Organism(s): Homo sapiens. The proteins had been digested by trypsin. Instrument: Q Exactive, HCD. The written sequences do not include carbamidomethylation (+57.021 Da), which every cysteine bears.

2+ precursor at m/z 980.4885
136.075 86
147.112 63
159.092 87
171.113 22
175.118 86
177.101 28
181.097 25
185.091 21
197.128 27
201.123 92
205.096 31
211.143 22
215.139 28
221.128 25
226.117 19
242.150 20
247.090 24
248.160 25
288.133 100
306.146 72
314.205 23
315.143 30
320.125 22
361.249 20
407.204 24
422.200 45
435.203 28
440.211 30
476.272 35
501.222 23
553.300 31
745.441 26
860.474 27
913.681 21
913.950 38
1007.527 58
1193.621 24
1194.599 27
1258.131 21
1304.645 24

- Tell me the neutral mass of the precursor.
  1958.962 Da [(m/z − 1.00728) × 2].

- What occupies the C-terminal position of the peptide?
  K = lysine.

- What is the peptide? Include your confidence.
  GFTFWQWFDGVLDLTK
Match confidence: high, 99%

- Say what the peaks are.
  147.112 = y1 | 159.092 = W immonium | 177.101 = a2 | 197.128 = int(LT-H2O) | 205.096 = b2 | 215.139 = int(LT) | 248.160 = y2 | 288.133 = b3-H2O | 306.146 = b3 | 315.143 = int(WQ) | 320.125 = int(FDG) | 361.249 = y3 | 435.203 = b4-H2O | 476.272 = y4 | 501.222 = int(WQW) | 745.441 = y7 | 860.474 = y8 | 1007.527 = y9 | 1193.621 = y10 | 1304.645 = y11-NH3